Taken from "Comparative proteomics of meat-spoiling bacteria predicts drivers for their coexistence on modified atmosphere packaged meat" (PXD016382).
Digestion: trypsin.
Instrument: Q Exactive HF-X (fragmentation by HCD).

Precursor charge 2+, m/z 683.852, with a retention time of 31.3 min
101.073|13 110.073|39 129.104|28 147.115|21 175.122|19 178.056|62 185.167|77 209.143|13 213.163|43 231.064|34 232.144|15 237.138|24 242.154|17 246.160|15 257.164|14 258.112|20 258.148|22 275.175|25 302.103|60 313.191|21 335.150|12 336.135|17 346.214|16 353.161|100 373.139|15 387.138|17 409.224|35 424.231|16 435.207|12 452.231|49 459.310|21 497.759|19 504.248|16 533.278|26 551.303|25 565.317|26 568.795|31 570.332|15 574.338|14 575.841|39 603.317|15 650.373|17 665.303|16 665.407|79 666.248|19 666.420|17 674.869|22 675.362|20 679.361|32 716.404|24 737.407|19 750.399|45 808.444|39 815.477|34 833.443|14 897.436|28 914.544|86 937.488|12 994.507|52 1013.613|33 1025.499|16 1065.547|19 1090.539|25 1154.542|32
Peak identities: 175.122 (y_1+), 246.160 (y_2+), 409.224 (y_3+), 565.317 (y_5+), 679.361 (y_6+), 750.399 (y_7+), 897.436 (y_8+), 1025.499 (y_9+), 1154.542 (y_10+), 213.163 (b_2+), 833.443 (y_8-CH4SO+), 1090.539 (y_10-CH4SO+), 185.167 (a_2+), 101.073 (imm(Q))
Suggested sequence: IVEQM(ox)ANGVYAR
Estimated confidence: 0.99
Other possibilities: none found
Modifications: oxidation on M5
Monoisotopic mass: 1365.6711 Da
Backbone bonds with an ion: 9 of 11
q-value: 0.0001
Protein match: Aspartate carbamoyltransferase (pyrB, A0A1D2LD53)
Location: 272-283
Protein's organism: Brochothrix thermosphacta
Further peaks fit a co-eluting peptide: TNHVVVIQEAQK (2+), giving 147.115 (y_1+), 275.175 (y_2+), 346.214 (y_3+), 353.161 (b_3+), 452.231 (b_4+), 551.303 (b_5+), 603.317 (y_5+), 650.373 (b_6+), 716.404 (y_6+), 815.477 (y_7+), 914.544 (y_8+), 1013.613 (y_9+)